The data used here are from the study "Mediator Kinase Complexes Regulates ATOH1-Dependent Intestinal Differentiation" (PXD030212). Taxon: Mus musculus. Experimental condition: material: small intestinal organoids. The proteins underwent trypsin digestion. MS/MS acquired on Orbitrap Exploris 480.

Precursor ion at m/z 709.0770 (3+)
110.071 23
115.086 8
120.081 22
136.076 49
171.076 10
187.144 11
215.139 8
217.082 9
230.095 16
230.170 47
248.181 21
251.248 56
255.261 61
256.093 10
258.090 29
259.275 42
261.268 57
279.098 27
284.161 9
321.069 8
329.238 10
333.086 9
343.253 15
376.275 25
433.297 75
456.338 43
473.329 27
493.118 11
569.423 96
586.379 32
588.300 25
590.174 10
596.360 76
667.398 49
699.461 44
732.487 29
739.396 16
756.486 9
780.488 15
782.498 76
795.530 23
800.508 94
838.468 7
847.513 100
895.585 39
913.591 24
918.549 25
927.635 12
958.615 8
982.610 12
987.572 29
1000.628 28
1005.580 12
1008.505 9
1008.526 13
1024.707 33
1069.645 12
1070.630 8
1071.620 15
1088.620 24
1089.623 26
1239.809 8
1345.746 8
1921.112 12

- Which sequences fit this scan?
  (tmt)-VLGSLTLSSEELAYGK(tmt)
Est. probability: 99%

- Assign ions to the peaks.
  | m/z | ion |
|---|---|
| 136.076 | Imm-Y |
| 230.170 | tag ion |
| 329.238 | b1 |
| 376.275 | y1 |
| 433.297 | y2 |
| 586.379 | b4 |
| 596.360 | y3 |
| 667.398 | y4 |
| 699.461 | b5 |
| 780.488 | y5 |
| 782.498 | b6-H2O |
| 800.508 | b6 |
| 895.585 | b7-H2O |
| 913.591 | b7 |
| 982.610 | b8-H2O |
| 1000.628 | b8 |
| 1069.645 | b9-H2O |
| 1345.746 | b11 |

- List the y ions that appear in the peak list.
  y1, y2, y3, y4 and y5.

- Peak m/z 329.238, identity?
  The ion b1 gives the peak at m/z 329.238; it corresponds to the first residue (V), charge 1+.